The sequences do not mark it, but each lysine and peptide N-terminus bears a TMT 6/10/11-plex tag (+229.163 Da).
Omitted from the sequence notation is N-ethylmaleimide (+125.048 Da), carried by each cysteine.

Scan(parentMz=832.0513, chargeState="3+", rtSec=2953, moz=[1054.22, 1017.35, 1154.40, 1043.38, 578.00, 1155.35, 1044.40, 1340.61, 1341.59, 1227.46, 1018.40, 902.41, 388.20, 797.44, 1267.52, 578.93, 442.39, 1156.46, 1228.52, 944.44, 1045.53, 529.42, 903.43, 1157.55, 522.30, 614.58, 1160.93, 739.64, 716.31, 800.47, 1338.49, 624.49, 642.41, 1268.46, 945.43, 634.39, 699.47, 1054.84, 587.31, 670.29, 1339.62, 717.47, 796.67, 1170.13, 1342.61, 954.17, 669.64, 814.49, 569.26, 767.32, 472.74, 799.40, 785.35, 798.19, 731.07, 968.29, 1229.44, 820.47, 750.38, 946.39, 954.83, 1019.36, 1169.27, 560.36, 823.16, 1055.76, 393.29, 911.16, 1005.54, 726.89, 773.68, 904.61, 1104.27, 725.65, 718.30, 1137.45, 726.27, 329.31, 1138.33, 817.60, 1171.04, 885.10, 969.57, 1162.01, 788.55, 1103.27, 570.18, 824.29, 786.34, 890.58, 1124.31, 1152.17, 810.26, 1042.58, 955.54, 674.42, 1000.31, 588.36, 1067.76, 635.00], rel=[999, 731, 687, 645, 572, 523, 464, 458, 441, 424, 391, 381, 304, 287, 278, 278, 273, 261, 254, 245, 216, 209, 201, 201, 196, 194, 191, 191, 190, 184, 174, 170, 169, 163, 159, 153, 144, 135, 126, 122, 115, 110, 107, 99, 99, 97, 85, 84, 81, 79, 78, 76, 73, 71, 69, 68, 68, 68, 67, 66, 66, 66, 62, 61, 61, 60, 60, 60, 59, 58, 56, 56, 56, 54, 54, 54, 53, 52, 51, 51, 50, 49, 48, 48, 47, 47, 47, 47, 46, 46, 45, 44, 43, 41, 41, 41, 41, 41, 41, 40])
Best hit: NQDECVIALHDCNGDVNR
Confidence: 99%
Close rivals: none
Modifications: only the fixed ones
Chemical formula: C99[13C]4H161N30[15N]O37S2
Monoisotopic mass: 2493.1216 Da
Precursor error: +4.2 ppm
Backbone bonds with an ion: 12 of 17
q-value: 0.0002
Protein's organism: Mus musculus
Precursor neutral mass: 2493.132 Da
Residues whose order the peaks leave open: N1-D3, C12-N13, G14-D15, V16-N17
Ion assignments: y3 388.20, b6 2+ 522.30, y5 560.36, b3-H2O 569.26, y9 2+ 578.00, b3 587.31, b3 iso1 588.36, y10 2+ 634.39, b4 716.31, b4 iso1 717.47, y12 2+ 726.27, b10 2+ 739.64, y7 902.41, y7 iso1 903.43, b5 944.44, b5 iso1 945.43, y8-NH3 1000.31, y8 1017.35, y8 iso1 1018.40, b6 1043.38, b6 iso1 1044.40, b15 2+ 1054.22, y9 1154.40, y9 iso1 1155.35, b17 2+ 1160.93, b8 1227.46, b8 iso1 1228.52, y10 1267.52, y10 iso1 1268.46, y11 1338.49, y11 iso1 1339.62, b9 1340.61, b9 iso1 1341.59

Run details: The sample was sourced from Mus musculus. For digestion, trypsin was used. Instrument: LTQ Orbitrap Velos (fragmentation by CID). MS2 resolution: low (0.5 m/z tolerance).